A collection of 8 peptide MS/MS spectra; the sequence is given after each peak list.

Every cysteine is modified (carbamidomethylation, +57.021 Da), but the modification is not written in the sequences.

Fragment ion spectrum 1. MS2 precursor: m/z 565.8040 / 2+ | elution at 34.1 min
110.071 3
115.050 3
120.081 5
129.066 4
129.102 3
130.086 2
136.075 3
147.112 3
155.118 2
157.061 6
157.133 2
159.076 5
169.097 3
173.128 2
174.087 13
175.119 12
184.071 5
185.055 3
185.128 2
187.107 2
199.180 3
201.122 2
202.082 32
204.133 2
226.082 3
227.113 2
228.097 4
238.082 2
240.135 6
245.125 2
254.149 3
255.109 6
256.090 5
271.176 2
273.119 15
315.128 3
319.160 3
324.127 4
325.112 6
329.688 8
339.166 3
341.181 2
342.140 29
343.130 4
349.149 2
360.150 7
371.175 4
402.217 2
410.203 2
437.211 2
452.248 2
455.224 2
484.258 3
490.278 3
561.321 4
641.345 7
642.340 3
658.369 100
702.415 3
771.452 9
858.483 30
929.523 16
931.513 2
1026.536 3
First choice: NSASIPAAMLR
Chance of being right: 99%
Peak labels:
110.071 3 unknown
115.050 3 unknown
120.081 5 unknown
129.066 4 unknown
129.102 3 unknown
130.086 2 unknown
136.075 3 unknown
147.112 3 unknown
155.118 2 unknown
157.061 6 unknown
157.133 2 unknown
159.076 5 int(SA)
169.097 3 int(PA)
173.128 2 int(SI-CO)
174.087 13 a2
175.119 12 y1
184.071 5 b2-H2O
185.055 3 b2-NH3
185.128 2 unknown
187.107 2 unknown
199.180 3 unknown
201.122 2 int(SI)
202.082 32 b2
204.133 2 unknown
226.082 3 unknown
227.113 2 unknown
228.097 4 unknown
238.082 2 unknown
240.135 6 int(PAA)
245.125 2 a3
254.149 3 unknown
255.109 6 b3-H2O
256.090 5 b3-NH3
271.176 2 y2-NH3
273.119 15 b3
315.128 3 unknown
319.160 3 unknown
324.127 4 unknown
325.112 6 unknown
329.688 8 y6^2
339.166 3 unknown
341.181 2 unknown
342.140 29 b4-H2O
343.130 4 unknown
349.149 2 unknown
360.150 7 b4
371.175 4 int(PAAM)
402.217 2 y3-NH3
410.203 2 unknown
437.211 2 unknown
452.248 2 unknown
455.224 2 b5-H2O
484.258 3 int(PAAML)
490.278 3 y4
561.321 4 y5
641.345 7 y6-NH3
642.340 3 unknown
658.369 100 y6
702.415 3 unknown
771.452 9 y7
858.483 30 y8
929.523 16 y9
931.513 2 unknown
1026.536 3 unknown

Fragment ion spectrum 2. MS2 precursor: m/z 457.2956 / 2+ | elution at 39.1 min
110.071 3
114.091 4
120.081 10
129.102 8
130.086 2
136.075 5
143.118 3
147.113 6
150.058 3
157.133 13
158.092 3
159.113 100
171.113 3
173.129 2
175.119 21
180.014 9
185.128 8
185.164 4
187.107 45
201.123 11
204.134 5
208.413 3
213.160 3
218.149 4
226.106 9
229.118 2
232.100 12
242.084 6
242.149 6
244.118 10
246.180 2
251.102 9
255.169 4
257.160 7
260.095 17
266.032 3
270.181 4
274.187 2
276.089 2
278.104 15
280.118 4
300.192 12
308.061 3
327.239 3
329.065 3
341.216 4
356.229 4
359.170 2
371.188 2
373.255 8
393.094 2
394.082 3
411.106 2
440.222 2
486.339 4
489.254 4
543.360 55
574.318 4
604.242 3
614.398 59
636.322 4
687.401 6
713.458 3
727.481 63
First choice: SVLAGIVVR
Chance of being right: 99%
Peak labels:
110.071 3 unknown
114.091 4 unknown
120.081 10 unknown
129.102 8 unknown
130.086 2 unknown
136.075 5 unknown
143.118 3 int(GI-CO)
147.113 6 unknown
150.058 3 unknown
157.133 13 int(LA-CO)
158.092 3 y1-NH3
159.113 100 a2
171.113 3 int(GI)
173.129 2 unknown
175.119 21 y1
180.014 9 unknown
185.128 8 int(LA)
185.164 4 int(VL-CO)
187.107 45 b2
201.123 11 unknown
204.134 5 unknown
208.413 3 unknown
213.160 3 int(VL)
218.149 4 unknown
226.106 9 unknown
229.118 2 unknown
232.100 12 unknown
242.084 6 unknown
242.149 6 int(LAG)
244.118 10 unknown
246.180 2 unknown
251.102 9 unknown
255.169 4 unknown
257.160 7 y2-NH3
260.095 17 unknown
266.032 3 unknown
270.181 4 int(GIV)
274.187 2 y2
276.089 2 unknown
278.104 15 unknown
280.118 4 unknown
300.192 12 b3
308.061 3 unknown
327.239 3 unknown
329.065 3 unknown
341.216 4 int(VLAG)
356.229 4 y3-NH3
359.170 2 unknown
371.188 2 unknown
373.255 8 y3
393.094 2 unknown
394.082 3 unknown
411.106 2 unknown
440.222 2 unknown
486.339 4 y4
489.254 4 unknown
543.360 55 y5
574.318 4 unknown
604.242 3 unknown
614.398 59 y6
636.322 4 unknown
687.401 6 unknown
713.458 3 unknown
727.481 63 y7

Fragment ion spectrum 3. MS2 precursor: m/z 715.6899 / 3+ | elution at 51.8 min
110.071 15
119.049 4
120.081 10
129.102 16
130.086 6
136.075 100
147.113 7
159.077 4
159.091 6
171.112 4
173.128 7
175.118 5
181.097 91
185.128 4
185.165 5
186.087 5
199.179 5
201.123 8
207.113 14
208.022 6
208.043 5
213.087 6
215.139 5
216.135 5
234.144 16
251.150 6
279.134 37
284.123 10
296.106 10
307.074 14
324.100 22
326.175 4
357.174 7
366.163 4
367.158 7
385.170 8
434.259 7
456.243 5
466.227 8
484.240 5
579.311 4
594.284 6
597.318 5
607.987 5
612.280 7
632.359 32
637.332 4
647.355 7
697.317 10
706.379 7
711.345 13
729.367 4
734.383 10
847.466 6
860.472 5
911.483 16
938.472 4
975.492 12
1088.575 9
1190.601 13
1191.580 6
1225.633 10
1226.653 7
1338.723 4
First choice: YCPDATVLHIDIDPTSISK
Chance of being right: 99%
Peak labels:
110.071 15 Imm-H
119.049 4 unknown
120.081 10 unknown
129.102 16 y1-H2O
130.086 6 y1-NH3
136.075 100 Imm-Y
147.113 7 y1
159.077 4 unknown
159.091 6 unknown
171.112 4 unknown
173.128 7 unknown
175.118 5 unknown
181.097 91 unknown
185.128 4 unknown
185.165 5 unknown
186.087 5 unknown
199.179 5 unknown
201.123 8 unknown
207.113 14 unknown
208.022 6 unknown
208.043 5 unknown
213.087 6 unknown
215.139 5 unknown
216.135 5 y2-H2O
234.144 16 y2
251.150 6 unknown
279.134 37 unknown
284.123 10 int(PDA)
296.106 10 a2
307.074 14 unknown
324.100 22 b2
326.175 4 unknown
357.174 7 unknown
366.163 4 unknown
367.158 7 unknown
385.170 8 int(PDAT)
434.259 7 y4
456.243 5 unknown
466.227 8 unknown
484.240 5 int(PDATV)
579.311 4 unknown
594.284 6 unknown
597.318 5 int(PDATVL)
607.987 5 y17^3
612.280 7 unknown
632.359 32 y6
637.332 4 unknown
647.355 7 unknown
697.317 10 unknown
706.379 7 unknown
711.345 13 unknown
729.367 4 y7-H2O
734.383 10 unknown
847.466 6 unknown
860.472 5 y8
911.483 16 y17^2
938.472 4 unknown
975.492 12 y9
1088.575 9 y10
1190.601 13 unknown
1191.580 6 unknown
1225.633 10 y11
1226.653 7 unknown
1338.723 4 y12

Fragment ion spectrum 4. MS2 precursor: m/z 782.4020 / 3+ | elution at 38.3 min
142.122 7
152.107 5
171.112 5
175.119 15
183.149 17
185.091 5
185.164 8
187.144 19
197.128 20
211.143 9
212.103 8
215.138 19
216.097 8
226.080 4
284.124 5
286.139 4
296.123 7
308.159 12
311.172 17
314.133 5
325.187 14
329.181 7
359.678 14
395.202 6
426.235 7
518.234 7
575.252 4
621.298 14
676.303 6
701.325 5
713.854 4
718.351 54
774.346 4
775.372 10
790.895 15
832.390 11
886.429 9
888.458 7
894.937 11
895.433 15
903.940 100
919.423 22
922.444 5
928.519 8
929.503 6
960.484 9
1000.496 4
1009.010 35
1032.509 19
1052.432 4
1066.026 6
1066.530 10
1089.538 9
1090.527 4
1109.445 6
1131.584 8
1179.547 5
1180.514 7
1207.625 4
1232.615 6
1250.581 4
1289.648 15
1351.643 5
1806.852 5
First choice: LTNPLPEGPHGTVISNPPYGER
Chance of being right: 99%
Peak labels:
142.122 7 unknown
152.107 5 unknown
171.112 5 unknown
175.119 15 y1
183.149 17 int(PL-CO)
185.091 5 unknown
185.164 8 unknown
187.144 19 a2
197.128 20 b2-H2O
211.143 9 int(PL)
212.103 8 int(NP)
215.138 19 b2
216.097 8 int(TN)
226.080 4 unknown
284.124 5 int(PEG)
286.139 4 unknown
296.123 7 unknown
308.159 12 unknown
311.172 17 b3-H2O
314.133 5 unknown
325.187 14 int(NPL)
329.181 7 b3
359.678 14 y6^2
395.202 6 int(HGTV)
426.235 7 b4
518.234 7 int(PEGPH)
575.252 4 int(PEGPHG)
621.298 14 y5
676.303 6 unknown
701.325 5 y6-NH3
713.854 4 y13^2
718.351 54 y6
774.346 4 unknown
775.372 10 unknown
790.895 15 y15^2
832.390 11 y7
886.429 9 unknown
888.458 7 unknown
894.937 11 y17-H2O^2
895.433 15 y17-NH3^2
903.940 100 y17^2
919.423 22 y8
922.444 5 unknown
928.519 8 unknown
929.503 6 unknown
960.484 9 y18^2
1000.496 4 y19-NH3^2
1009.010 35 y19^2
1032.509 19 y9
1052.432 4 unknown
1066.026 6 y20^2
1066.530 10 y20^2 13C
1089.538 9 unknown
1090.527 4 unknown
1109.445 6 unknown
1131.584 8 y10
1179.547 5 unknown
1180.514 7 unknown
1207.625 4 unknown
1232.615 6 y11
1250.581 4 unknown
1289.648 15 y12
1351.643 5 unknown
1806.852 5 unknown

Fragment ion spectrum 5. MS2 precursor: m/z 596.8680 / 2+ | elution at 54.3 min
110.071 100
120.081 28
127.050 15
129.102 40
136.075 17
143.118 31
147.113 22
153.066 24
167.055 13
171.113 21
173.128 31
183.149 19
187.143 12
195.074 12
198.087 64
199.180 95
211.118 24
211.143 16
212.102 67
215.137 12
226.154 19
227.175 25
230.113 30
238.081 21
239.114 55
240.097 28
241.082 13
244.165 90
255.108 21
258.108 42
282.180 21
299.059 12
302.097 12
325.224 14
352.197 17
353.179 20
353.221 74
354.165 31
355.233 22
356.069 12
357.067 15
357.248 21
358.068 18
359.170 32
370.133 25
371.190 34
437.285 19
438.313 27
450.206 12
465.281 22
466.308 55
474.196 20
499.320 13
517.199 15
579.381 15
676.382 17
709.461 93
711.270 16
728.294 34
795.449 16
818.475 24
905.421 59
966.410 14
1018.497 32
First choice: QELLPLAALPK
Chance of being right: 99%
Peak labels:
110.071 100 unknown
120.081 28 unknown
127.050 15 unknown
129.102 40 y1-H2O
136.075 17 unknown
143.118 31 unknown
147.113 22 y1
153.066 24 unknown
167.055 13 unknown
171.113 21 unknown
173.128 31 unknown
183.149 19 unknown
187.143 12 unknown
195.074 12 unknown
198.087 64 unknown
199.180 95 unknown
211.118 24 unknown
211.143 16 unknown
212.102 67 unknown
215.137 12 unknown
226.154 19 y2-H2O
227.175 25 unknown
230.113 30 a2
238.081 21 unknown
239.114 55 unknown
240.097 28 b2-H2O
241.082 13 b2-NH3
244.165 90 y2
255.108 21 unknown
258.108 42 b2
282.180 21 int(PLA)
299.059 12 unknown
302.097 12 unknown
325.224 14 unknown
352.197 17 unknown
353.179 20 b3-H2O
353.221 74 unknown
354.165 31 b3-NH3
355.233 22 y7^2
356.069 12 unknown
357.067 15 unknown
357.248 21 y3
358.068 18 unknown
359.170 32 unknown
370.133 25 unknown
371.190 34 b3
437.285 19 unknown
438.313 27 unknown
450.206 12 unknown
465.281 22 unknown
466.308 55 unknown
474.196 20 unknown
499.320 13 y5
517.199 15 unknown
579.381 15 unknown
676.382 17 unknown
709.461 93 y7
711.270 16 unknown
728.294 34 unknown
795.449 16 unknown
818.475 24 b8-H2O
905.421 59 unknown
966.410 14 unknown
1018.497 32 unknown

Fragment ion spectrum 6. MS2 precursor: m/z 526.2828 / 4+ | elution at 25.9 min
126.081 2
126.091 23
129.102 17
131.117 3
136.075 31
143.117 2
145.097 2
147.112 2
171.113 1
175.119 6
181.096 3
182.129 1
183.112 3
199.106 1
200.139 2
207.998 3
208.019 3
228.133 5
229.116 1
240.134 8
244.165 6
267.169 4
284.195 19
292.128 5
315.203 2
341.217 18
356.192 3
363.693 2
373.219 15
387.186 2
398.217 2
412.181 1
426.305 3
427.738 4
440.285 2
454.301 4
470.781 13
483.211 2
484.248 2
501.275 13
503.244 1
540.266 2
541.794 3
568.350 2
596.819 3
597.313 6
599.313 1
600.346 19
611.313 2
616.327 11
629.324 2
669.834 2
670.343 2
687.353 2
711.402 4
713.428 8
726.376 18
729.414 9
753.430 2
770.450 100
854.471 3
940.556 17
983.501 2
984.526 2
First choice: KTESGLLYQVEKPGAGEAPK
Chance of being right: 99%
Peak labels:
126.081 2 unknown
126.091 23 unknown
129.102 17 y1-H2O
131.117 3 unknown
136.075 31 Imm-Y
143.117 2 unknown
145.097 2 unknown
147.112 2 y1
171.113 1 unknown
175.119 6 unknown
181.096 3 unknown
182.129 1 unknown
183.112 3 unknown
199.106 1 unknown
200.139 2 unknown
207.998 3 unknown
208.019 3 unknown
228.133 5 unknown
229.116 1 unknown
240.134 8 unknown
244.165 6 y2
267.169 4 unknown
284.195 19 int(GLL)
292.128 5 unknown
315.203 2 y3
341.217 18 unknown
356.192 3 unknown
363.693 2 y8^2
373.219 15 unknown
387.186 2 int(ESGL)
398.217 2 unknown
412.181 1 int(PGAGE)
426.305 3 unknown
427.738 4 y9^2
440.285 2 unknown
454.301 4 unknown
470.781 13 unknown
483.211 2 unknown
484.248 2 unknown
501.275 13 unknown
503.244 1 b5
540.266 2 unknown
541.794 3 y11^2
568.350 2 unknown
596.819 3 y12-H2O^2
597.313 6 y12-NH3^2
599.313 1 unknown
600.346 19 unknown
611.313 2 y7-H2O
616.327 11 b6
629.324 2 y7
669.834 2 unknown
670.343 2 unknown
687.353 2 y13^2
711.402 4 b7-H2O
713.428 8 unknown
726.376 18 y8
729.414 9 b7
753.430 2 unknown
770.450 100 unknown
854.471 3 y9
940.556 17 unknown
983.501 2 y10
984.526 2 unknown

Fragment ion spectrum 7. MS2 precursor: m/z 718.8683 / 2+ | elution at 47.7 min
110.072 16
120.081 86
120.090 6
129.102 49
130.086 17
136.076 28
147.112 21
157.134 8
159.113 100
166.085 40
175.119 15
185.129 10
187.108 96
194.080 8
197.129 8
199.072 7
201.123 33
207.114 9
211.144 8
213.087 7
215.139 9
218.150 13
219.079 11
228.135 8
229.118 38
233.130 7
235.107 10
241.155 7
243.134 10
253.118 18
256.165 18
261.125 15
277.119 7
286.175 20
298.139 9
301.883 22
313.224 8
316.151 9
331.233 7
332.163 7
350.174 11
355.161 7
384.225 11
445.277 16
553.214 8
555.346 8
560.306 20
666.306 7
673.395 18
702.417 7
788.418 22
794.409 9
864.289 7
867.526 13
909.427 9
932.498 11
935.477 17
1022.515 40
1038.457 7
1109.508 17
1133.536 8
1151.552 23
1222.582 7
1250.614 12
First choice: SVVESFDIDNIAK
Chance of being right: 99%
Peak labels:
110.072 16 unknown
120.081 86 Imm-F
120.090 6 unknown
129.102 49 y1-H2O
130.086 17 y1-NH3
136.076 28 unknown
147.112 21 y1
157.134 8 int(IA-CO)
159.113 100 a2
166.085 40 unknown
175.119 15 unknown
185.129 10 int(IA)
187.108 96 b2
194.080 8 unknown
197.129 8 unknown
199.072 7 unknown
201.123 33 y2-NH3
207.114 9 int(SF-CO)
211.144 8 unknown
213.087 7 unknown
215.139 9 unknown
218.150 13 y2
219.079 11 unknown
228.135 8 int(NI)
229.118 38 int(VE)
233.130 7 unknown
235.107 10 int(SF)
241.155 7 unknown
243.134 10 unknown
253.118 18 unknown
256.165 18 unknown
261.125 15 unknown
277.119 7 unknown
286.175 20 b3
298.139 9 int(VES-H2O)
301.883 22 unknown
313.224 8 y3-H2O
316.151 9 int(VES)
331.233 7 y3
332.163 7 unknown
350.174 11 unknown
355.161 7 unknown
384.225 11 unknown
445.277 16 y4
553.214 8 unknown
555.346 8 unknown
560.306 20 y5
666.306 7 unknown
673.395 18 y6
702.417 7 unknown
788.418 22 y7
794.409 9 unknown
864.289 7 unknown
867.526 13 unknown
909.427 9 unknown
932.498 11 unknown
935.477 17 y8
1022.515 40 y9
1038.457 7 unknown
1109.508 17 unknown
1133.536 8 y10-H2O
1151.552 23 y10
1222.582 7 unknown
1250.614 12 y11

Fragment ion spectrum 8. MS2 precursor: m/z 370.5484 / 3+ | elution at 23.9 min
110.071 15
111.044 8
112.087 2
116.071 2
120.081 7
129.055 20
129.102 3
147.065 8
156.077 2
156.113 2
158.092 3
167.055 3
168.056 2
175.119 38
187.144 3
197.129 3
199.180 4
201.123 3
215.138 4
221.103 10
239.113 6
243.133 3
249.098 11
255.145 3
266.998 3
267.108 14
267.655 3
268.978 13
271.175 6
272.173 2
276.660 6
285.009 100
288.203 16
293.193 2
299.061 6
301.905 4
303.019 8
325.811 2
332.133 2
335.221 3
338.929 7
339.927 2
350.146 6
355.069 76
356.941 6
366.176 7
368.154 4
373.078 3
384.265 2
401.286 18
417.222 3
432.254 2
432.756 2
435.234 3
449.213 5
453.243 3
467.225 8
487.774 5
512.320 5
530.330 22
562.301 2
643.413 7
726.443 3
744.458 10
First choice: VEHTIEIIR
Chance of being right: 99%
Peak labels:
110.071 15 Imm-H
111.044 8 unknown
112.087 2 Imm-R-NH3
116.071 2 unknown
120.081 7 unknown
129.055 20 unknown
129.102 3 unknown
147.065 8 unknown
156.077 2 unknown
156.113 2 unknown
158.092 3 y1-NH3
167.055 3 unknown
168.056 2 unknown
175.119 38 y1
187.144 3 unknown
197.129 3 unknown
199.180 4 unknown
201.123 3 a2
215.138 4 unknown
221.103 10 unknown
239.113 6 unknown
243.133 3 unknown
249.098 11 unknown
255.145 3 unknown
266.998 3 unknown
267.108 14 unknown
267.655 3 unknown
268.978 13 unknown
271.175 6 y2-NH3
272.173 2 unknown
276.660 6 unknown
285.009 100 unknown
288.203 16 y2
293.193 2 unknown
299.061 6 unknown
301.905 4 unknown
303.019 8 unknown
325.811 2 unknown
332.133 2 unknown
335.221 3 unknown
338.929 7 unknown
339.927 2 unknown
350.146 6 int(EHT-H2O)
355.069 76 unknown
356.941 6 unknown
366.176 7 b3
368.154 4 int(EHT)
373.078 3 unknown
384.265 2 unknown
401.286 18 y3
417.222 3 unknown
432.254 2 y7-H2O^2
432.756 2 y7-H2O^2 13C
435.234 3 unknown
449.213 5 b4-H2O
453.243 3 unknown
467.225 8 b4
487.774 5 unknown
512.320 5 y4-H2O
530.330 22 y4
562.301 2 b5-H2O
643.413 7 y5
726.443 3 y6-H2O
744.458 10 y6

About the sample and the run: Protease used: trypsin. Peptides were fragmented with HCD and the spectra were recorded on Q Exactive.